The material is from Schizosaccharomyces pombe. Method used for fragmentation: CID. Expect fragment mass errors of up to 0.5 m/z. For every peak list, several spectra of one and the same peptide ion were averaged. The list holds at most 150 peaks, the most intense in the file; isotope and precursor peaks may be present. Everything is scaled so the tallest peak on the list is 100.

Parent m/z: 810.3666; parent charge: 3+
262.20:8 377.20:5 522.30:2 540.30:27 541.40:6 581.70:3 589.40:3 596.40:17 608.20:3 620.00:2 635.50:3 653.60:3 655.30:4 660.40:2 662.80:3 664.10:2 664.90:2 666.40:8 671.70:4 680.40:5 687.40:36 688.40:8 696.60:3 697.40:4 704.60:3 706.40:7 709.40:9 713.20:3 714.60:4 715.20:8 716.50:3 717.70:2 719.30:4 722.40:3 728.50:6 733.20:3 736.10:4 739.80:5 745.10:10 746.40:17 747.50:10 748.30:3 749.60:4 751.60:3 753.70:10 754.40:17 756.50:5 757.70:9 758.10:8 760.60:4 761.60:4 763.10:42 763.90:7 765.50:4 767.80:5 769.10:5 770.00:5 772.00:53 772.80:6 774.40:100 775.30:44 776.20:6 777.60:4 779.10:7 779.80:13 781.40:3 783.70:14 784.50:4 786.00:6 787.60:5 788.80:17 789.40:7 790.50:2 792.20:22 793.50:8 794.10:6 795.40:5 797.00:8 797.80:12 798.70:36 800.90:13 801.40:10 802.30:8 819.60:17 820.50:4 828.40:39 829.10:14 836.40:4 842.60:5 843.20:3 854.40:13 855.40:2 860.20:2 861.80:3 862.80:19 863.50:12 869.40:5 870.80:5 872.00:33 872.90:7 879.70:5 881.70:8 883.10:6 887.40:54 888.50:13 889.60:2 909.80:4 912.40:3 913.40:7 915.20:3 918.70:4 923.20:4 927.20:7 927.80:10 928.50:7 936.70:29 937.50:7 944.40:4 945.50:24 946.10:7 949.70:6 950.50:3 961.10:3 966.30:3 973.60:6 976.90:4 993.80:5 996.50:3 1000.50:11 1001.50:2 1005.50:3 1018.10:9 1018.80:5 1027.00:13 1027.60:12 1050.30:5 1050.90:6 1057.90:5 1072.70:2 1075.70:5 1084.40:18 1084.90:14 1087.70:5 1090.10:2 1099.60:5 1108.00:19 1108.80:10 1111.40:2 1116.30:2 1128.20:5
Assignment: DVDNSSQLHSGDSSLLSFYDSR
Confidence: firm
Modified residues: none
Formula: C101H153N29O41
Intensity explained: 46%
Backbone bonds with an ion: 10 of 21
Matched peaks: 262.20: y2+; 377.20: y3+; 540.30: y4+; 541.40: y4+ 13C; 687.40: y5+; 688.40: y5+ 13C; 715.20: b14++; 746.40: b7+; 747.50: b7+ 13C; 763.10: b15-H2O++; 772.00: b15++; 774.40: y6+; 775.30: y6+ 13C; 819.60: b16-H2O++; 828.40: b16++; 872.00: b17++; 887.40: y7+; 888.50: y7+ 13C; 936.70: b18-H2O++; 945.50: b18++; 996.50: b9+; 1000.50: y8+; 1001.50: y8+ 13C; 1018.10: b19-H2O++; 1027.00: b19++; 1084.40: b20++; 1108.00: y20++